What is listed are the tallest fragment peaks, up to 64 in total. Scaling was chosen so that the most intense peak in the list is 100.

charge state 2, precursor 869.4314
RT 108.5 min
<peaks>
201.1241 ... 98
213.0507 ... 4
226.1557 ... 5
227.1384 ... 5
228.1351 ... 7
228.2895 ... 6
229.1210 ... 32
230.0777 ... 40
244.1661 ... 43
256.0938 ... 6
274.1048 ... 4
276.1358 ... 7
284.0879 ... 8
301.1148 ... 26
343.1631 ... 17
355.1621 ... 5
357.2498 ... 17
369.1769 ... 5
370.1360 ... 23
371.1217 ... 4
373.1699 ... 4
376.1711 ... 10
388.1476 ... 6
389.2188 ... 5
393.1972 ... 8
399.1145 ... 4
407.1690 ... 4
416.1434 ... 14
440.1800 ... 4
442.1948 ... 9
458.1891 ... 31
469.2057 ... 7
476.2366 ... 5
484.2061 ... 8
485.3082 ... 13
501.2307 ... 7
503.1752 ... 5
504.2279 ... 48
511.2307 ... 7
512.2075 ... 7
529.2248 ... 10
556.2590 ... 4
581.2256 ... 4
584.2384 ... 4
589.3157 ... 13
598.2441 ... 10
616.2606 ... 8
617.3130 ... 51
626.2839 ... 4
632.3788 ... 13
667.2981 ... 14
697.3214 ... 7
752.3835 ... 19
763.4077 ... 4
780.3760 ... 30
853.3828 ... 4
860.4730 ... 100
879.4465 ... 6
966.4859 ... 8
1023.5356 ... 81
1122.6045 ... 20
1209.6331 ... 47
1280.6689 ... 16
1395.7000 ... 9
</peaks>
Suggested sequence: DINDASVYPMFQLPK
Estimated probability: 99%
Modified residues: none | Formula: C79H120N18O24S | Monoisotopic mass: 1736.8444 Da | Intensity explained: 77% | Taxon: Bombyx mori | Measured neutral mass: 1736.848 Da | Order not fixed by the main ion series: D1-I2, P9-M10, P14-K15
Explained peaks: 201.1241 is a2; 226.1557 is y2-H2O; 227.1384 is y2-NH3; 228.1351 is internal-IN; 229.1210 is b2; 230.0777 is internal-ND; 244.1661 is y2; 256.0938 is internal-DAS-H2O; 274.1048 is internal-DAS; 276.1358 is internal-FQ; 301.1148 is internal-NDA; 343.1631 is b3; 357.2498 is y3; 373.1699 is internal-DASV; 376.1711 is internal-PMF; 388.1476 is internal-NDAS; 389.2188 is internal-FQL; 440.1800 is b4-H2O; 458.1891 is b4; 485.3082 is y4; 501.2307 is a5; 504.2279 is internal-PMFQ; 529.2248 is b5; 598.2441 is b6-H2O; 616.2606 is b6; 617.3130 is internal-PMFQL; 632.3788 is y5; 697.3214 is b7-H2O; 860.4730 is y7; 1023.5356 is y8; 1122.6045 is y9; 1209.6331 is y10; 1280.6689 is y11; 1395.7000 is y12

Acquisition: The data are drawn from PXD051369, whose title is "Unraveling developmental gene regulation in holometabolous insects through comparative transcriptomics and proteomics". Origin (species): Bombyx mori. Peptides were generated by digestion with trypsin. Instrument used: Orbitrap Exploris 480. Fragmentation used: HCD.